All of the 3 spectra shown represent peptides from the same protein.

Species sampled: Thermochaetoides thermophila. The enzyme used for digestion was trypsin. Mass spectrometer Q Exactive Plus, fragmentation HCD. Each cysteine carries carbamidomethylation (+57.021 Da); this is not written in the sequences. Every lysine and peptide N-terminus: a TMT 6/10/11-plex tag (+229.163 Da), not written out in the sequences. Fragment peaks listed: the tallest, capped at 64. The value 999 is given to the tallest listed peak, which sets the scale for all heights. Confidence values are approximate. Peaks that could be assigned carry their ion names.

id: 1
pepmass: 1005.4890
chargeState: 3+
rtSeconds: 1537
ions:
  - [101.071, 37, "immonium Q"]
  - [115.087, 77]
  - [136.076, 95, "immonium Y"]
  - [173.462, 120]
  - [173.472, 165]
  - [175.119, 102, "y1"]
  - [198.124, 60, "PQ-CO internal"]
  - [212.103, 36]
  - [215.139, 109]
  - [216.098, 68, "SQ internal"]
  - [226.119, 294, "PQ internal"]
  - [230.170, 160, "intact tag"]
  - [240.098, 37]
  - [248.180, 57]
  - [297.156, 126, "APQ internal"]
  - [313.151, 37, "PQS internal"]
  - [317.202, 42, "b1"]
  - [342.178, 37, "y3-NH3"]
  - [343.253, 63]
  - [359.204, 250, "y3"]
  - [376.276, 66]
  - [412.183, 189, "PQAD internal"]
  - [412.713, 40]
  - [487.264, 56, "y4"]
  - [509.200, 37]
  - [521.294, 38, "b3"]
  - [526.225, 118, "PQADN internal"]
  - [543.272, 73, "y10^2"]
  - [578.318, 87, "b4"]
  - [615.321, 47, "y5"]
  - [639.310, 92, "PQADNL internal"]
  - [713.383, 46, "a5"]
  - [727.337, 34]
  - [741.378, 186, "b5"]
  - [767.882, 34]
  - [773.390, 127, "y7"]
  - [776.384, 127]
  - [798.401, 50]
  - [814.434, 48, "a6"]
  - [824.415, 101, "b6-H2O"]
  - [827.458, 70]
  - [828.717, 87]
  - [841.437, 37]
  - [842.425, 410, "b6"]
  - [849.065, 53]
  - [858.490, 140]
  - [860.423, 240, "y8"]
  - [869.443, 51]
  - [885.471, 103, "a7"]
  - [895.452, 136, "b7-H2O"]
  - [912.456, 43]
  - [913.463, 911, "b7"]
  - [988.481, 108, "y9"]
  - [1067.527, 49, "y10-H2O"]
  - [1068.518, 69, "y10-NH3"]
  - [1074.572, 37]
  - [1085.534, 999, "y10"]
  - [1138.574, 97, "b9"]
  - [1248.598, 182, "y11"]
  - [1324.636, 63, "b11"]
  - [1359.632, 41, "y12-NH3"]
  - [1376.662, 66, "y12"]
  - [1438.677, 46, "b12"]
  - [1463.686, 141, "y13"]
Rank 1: SFGGYTAPQADNLSQYPQSGTQQPSR
How sure: secure, 99%
Lower-ranked matches: nothing close

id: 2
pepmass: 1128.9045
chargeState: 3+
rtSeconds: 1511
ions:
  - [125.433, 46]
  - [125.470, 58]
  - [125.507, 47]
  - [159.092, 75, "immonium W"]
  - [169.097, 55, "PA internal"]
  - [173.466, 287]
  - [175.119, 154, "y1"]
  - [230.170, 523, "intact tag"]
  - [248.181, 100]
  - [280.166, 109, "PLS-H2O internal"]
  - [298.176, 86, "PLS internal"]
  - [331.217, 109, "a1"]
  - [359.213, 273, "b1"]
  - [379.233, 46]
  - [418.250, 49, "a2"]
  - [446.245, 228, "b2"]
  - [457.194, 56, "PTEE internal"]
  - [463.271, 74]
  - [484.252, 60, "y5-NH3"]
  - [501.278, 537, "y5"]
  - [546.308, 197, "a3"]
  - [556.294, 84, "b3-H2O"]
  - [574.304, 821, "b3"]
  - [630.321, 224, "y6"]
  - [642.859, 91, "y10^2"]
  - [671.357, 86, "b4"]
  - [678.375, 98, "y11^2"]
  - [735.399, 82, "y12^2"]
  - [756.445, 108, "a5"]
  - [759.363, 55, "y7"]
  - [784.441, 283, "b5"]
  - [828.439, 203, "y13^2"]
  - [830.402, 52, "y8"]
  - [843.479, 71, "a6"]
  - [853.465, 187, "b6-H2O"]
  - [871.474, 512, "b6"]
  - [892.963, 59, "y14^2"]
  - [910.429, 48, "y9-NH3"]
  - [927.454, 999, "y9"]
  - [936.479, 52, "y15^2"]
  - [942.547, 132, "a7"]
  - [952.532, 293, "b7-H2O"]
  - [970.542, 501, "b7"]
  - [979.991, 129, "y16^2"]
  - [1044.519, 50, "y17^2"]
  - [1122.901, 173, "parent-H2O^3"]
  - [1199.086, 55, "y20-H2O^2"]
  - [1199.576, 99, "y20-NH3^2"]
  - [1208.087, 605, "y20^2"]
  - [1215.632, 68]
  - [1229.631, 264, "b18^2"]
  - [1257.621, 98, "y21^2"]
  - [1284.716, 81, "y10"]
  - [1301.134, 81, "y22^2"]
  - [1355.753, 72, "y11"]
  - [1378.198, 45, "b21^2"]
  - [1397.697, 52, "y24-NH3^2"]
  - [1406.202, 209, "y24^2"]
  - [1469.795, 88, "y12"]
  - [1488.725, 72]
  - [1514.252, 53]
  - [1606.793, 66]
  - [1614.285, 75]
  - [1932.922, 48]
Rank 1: ESQPLSVPTEESSEWNAKPAEEPAASR
How sure: secure, 99%
Lower-ranked matches: nothing close

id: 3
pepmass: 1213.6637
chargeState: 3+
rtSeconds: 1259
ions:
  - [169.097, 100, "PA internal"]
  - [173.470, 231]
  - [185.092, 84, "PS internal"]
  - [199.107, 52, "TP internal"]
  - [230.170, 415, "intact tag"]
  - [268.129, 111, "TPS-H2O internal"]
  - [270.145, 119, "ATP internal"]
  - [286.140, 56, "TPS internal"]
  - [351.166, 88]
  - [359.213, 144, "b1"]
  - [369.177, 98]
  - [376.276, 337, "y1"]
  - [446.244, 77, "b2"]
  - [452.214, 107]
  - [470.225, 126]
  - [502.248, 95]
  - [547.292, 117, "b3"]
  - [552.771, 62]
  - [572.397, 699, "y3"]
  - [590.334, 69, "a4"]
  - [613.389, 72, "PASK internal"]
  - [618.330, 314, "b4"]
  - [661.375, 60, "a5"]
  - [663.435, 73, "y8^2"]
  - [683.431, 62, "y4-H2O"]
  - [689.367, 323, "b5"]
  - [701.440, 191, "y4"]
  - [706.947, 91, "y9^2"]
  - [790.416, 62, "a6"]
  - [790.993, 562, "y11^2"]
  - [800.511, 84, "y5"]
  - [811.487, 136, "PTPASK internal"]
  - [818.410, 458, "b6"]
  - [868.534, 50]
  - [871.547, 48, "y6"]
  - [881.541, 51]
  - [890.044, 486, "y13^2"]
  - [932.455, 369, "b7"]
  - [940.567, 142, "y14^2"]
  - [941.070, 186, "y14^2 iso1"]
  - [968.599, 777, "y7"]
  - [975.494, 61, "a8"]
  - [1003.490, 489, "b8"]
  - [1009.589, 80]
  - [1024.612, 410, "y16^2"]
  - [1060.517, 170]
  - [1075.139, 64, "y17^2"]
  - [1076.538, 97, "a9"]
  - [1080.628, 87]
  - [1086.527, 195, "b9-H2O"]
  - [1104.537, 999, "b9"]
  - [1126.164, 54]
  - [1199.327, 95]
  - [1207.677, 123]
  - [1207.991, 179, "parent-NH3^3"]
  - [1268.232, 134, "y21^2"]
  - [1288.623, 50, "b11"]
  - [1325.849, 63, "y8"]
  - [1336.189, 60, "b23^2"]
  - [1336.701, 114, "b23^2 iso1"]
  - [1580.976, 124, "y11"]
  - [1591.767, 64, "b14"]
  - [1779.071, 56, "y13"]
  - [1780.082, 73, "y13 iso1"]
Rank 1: ESTAAENATPSTTTPATPTPASKPAVEPVK
How sure: secure, 99%
Lower-ranked matches: nothing close

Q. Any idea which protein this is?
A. RNA polymerase II degradation factor 1 (CTHT_0035110, G0S6P4, Chaetomium thermophilum).

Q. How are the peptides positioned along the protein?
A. ESQPLSVPTEESSEWNAKPAEEPAASR (179-205), ESTAAENATPSTTTPATPTPASKPAVEPVK (206-235), SFGGYTAPQADNLSQYPQSGTQQPSR (648-673).

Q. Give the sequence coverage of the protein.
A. 83 of its 955 residues (9%).